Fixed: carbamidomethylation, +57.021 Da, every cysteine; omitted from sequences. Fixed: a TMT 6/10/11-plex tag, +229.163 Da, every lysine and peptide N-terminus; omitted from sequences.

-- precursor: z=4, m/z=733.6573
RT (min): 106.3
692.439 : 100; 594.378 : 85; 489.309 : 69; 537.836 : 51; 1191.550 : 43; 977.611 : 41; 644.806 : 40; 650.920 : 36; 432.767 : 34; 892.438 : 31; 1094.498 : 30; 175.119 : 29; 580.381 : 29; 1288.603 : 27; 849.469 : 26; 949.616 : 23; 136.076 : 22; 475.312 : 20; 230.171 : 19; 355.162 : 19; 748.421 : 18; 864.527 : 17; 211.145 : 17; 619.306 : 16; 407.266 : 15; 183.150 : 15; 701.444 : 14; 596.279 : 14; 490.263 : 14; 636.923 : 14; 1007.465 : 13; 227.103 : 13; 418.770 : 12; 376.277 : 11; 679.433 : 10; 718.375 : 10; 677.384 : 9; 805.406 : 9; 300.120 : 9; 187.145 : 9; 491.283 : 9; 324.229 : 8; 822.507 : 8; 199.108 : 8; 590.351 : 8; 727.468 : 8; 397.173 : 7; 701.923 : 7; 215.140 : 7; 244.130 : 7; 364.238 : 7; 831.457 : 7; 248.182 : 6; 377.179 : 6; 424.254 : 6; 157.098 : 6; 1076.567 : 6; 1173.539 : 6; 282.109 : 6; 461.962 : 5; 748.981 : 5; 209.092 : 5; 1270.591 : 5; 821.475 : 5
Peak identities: {"y1": 175.119, "internal-LP-CO": 183.150, "internal-LT-CO": 187.145, "internal-EP-CO": 199.108, "internal-EP-H2O": 209.092, "internal-LP": 211.145, "internal-LT": 215.140, "internal-EP": 227.103, "tag ion": 230.171, "internal-PSD-H2O": 282.109, "internal-PSD": 300.120, "internal-LPL": 324.229, "b4++": 364.238, "y3": 377.179, "internal-PPSD": 397.173, "b5-NH3++": 424.254, "b5++": 432.767, "b6++": 489.309, "y4": 490.263, "b7++": 537.836, "b8++": 594.378, "y11++": 596.279, "y5": 619.306, "y12++": 644.806, "b9++": 650.920, "b10-H2O++": 692.439, "b10++": 701.444, "y6": 718.375, "b4": 727.468, "b11-H2O++": 748.981, "y7": 805.406, "b12++": 822.507, "b5": 864.527, "y8": 892.438, "a6": 949.616, "b6": 977.611, "y9": 1007.465, "y10": 1094.498, "y11-H2O": 1173.539, "y11": 1191.550, "y12-H2O": 1270.591, "y12": 1288.603}
Interpretation: LRVEHLPLLTIEPPSDSSVELSDR (99%)
Modifications: only the fixed ones; Chemical formula: C126[13C]4H216N33[15N]O42; Calculated mass: 2930.5916 Da; Precursor mass error: +2.9 ppm; Matched intensity: 77%; Cleavages seen: 18 of 23; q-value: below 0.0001; From protein: IQ motif and SEC7 domain-containing protein 1 (Iqsec1, Q8R0S2); Observed mass: 2930.600 Da

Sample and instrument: The origin of the sample is Mus musculus. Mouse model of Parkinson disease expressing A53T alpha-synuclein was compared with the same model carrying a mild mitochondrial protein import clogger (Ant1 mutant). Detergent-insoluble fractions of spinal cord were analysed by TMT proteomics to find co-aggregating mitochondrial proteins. Sample details: material: spinal cord, Triton X-100 insoluble fraction; extract: 0.5% Triton X-100 insoluble fraction. The digesting enzyme was trypsin. Data acquired on Orbitrap Fusion Lumos.